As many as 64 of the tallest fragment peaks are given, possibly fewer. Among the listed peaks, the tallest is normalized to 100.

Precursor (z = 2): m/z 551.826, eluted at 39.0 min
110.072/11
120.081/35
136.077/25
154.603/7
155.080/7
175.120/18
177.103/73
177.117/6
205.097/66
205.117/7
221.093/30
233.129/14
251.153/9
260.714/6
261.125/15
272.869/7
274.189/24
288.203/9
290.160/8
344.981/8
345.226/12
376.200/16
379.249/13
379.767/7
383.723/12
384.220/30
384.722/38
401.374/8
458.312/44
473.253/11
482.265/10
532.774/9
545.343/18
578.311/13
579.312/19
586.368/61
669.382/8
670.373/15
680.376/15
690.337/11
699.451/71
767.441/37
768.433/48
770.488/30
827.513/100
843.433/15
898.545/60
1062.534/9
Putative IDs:
* GFAGALQGLLR: 99%
PTMs: none
Calculated monoisotopic mass: 1101.6295 Da
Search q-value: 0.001
From protein: Large ribosomal subunit protein uL10 (rplJ, A0A1M6LZF4)
Location: 148-158
Observed mass: 1101.637 Da
Cleavage: one end was not made by the enzyme
Order not shown by the fragments: G1-F2, G8-L9
Marked peaks:
175.120: y1
288.203: y2
458.312: y4
586.368: y5
699.451: y6
770.488: y7
827.513: y8
898.545: y9
205.097: b2
177.103: a2
120.081: imm. F

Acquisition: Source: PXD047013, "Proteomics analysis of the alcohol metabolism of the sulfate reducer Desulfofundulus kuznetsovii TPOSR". Taxonomy: Desulfofundulus sp. TPOSR. Proteins were proteolysed with trypsin. Spectra from Orbitrap Exploris 480, fragmentation method HCD.